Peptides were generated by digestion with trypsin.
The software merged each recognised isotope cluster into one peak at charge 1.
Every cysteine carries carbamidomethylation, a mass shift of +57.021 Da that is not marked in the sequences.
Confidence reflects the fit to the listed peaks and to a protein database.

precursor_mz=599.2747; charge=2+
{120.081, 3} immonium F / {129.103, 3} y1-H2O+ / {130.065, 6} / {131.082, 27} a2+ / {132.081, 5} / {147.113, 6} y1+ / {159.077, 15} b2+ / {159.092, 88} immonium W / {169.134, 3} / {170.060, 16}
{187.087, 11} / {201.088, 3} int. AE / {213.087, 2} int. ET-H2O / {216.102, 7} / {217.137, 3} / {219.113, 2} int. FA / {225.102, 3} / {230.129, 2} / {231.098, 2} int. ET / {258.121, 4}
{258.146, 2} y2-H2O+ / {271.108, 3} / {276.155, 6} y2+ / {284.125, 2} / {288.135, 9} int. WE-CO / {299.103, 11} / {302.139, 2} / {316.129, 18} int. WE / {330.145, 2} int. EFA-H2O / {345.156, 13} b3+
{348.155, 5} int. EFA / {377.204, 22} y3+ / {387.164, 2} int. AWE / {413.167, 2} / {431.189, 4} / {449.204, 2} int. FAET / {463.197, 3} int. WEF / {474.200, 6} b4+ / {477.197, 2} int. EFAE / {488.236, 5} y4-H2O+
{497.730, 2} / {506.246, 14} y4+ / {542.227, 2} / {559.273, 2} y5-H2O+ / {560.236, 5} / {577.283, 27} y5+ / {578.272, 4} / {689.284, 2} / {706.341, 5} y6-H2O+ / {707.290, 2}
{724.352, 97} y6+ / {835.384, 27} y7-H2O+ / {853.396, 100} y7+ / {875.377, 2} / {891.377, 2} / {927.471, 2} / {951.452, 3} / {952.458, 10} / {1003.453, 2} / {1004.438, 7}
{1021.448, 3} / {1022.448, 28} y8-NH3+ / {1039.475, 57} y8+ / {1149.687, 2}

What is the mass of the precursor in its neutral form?
Taking the proton mass 1.00728 off the m/z and then multiplying by 2 gives 1196.535 Da.

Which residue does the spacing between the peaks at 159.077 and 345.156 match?
The gap amounts to 186.079; the matching residue is tryptophan (W) at residue mass 186.079.

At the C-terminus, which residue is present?
K (lysine).

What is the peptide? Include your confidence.
SAWEFAETEK 0.99

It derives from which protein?
Leukotriene A-4 hydrolase isoform X1 (LOC118266432, A0A9R0EHW0, Spodoptera frugiperda), residues 296 to 305 (not unique: other genes encoding it, 1).

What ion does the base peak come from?
m/z 853.396 is labelled y7+, which refers to the last 7 residues (EFAETEK), charge 1+.